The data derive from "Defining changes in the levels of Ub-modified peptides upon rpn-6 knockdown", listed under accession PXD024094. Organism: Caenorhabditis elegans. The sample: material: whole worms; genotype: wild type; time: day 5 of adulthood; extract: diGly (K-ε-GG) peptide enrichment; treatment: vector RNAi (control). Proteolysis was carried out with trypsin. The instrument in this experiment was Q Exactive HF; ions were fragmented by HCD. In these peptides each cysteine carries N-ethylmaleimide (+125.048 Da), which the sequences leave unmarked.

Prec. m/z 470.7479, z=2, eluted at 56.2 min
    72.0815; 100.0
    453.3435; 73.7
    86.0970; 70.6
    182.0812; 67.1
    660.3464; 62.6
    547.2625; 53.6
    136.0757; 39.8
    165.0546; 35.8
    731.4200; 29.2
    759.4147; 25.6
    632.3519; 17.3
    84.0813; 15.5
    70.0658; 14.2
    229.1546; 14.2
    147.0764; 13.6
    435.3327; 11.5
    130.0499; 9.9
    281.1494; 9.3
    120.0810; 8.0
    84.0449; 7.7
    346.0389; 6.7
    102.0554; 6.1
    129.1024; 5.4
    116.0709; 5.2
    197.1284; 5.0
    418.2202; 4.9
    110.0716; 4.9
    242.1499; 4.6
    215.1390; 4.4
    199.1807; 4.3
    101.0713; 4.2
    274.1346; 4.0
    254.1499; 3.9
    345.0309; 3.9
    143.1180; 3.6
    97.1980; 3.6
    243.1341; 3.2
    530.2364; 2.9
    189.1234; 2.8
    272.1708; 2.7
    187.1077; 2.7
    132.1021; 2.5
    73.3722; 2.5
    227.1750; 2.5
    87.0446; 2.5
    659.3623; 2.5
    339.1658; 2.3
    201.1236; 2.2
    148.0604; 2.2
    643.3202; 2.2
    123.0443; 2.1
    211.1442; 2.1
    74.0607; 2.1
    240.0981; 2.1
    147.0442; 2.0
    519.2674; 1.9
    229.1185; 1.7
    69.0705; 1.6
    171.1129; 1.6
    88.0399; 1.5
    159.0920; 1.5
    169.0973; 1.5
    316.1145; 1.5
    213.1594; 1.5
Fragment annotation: 72.0815: Imm-V; 84.0449: Imm-E-H2O; 86.0970: Imm-L/I; 102.0554: Imm-E; 120.0810: Imm-F; 136.0757: Imm-Y; 182.0812: y1; 213.1594: int IV; 215.1390: int EI-CO; 243.1341: int EI; 274.1346: b4^2+; 281.1494: y2; 418.2202: b3; 519.2674: a4; 530.2364: b4-NH3; 547.2625: b4; 632.3519: a5; 643.3202: b5-NH3; 660.3464: b5; 731.4200: a6; 759.4147: b6
Best match: RNFEIVY
Confidence in the match: probable
Calculated mass: 939.4814 Da
Bonds covered: 4 of 6
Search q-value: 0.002
Peptide ends: one end was not made by the enzyme
Order taken from the database: R1-F3